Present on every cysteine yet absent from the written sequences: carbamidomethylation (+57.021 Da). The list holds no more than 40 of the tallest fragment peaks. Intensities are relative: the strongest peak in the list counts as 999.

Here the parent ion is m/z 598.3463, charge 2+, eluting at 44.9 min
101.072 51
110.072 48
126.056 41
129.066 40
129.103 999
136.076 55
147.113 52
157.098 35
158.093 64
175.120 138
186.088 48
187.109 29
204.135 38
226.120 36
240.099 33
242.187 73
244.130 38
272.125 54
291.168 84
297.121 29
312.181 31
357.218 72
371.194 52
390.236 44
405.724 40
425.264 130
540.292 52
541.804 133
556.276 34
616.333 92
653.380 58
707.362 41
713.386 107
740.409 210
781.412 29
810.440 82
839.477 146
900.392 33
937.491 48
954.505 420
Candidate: IKDVSLDLHR [near certain]
Intensity explained: 43% | Protein match: Mitochondrial 37S ribosomal protein MRPS16 (CAALFM_C701020CA, A0A1D8PQR2) | Location: 102-111 | Taxon: Candida albicans | Observed mass: 1194.678 Da | Order not fixed by the main ion series: none
Interpreted peaks:
imm H 110.072
y1-NH3 158.093
y1 175.120
internal VS 187.109
b2 242.187
internal KD 244.130
y2 312.181
b3 357.218
y3 425.264
y4 540.292
y9(2+) 541.804
y5 653.380
y6 740.409
y7 839.477
y8 954.505
Further peaks fit a co-eluting peptide: APTASQLQSPPPPPSSTK, 3+, precursor 597.65. Ions: y1 147.113, b6 556.276, y6 616.333, y7 713.386, y8 810.440

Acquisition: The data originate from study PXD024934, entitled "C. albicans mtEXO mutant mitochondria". Origin (species): Candida albicans. Sample conditions: material: isolated mitochondria; extract: FASP trypsin digest. The enzyme used for digestion was trypsin. MS/MS on LTQ Orbitrap Elite, fragmentation by HCD.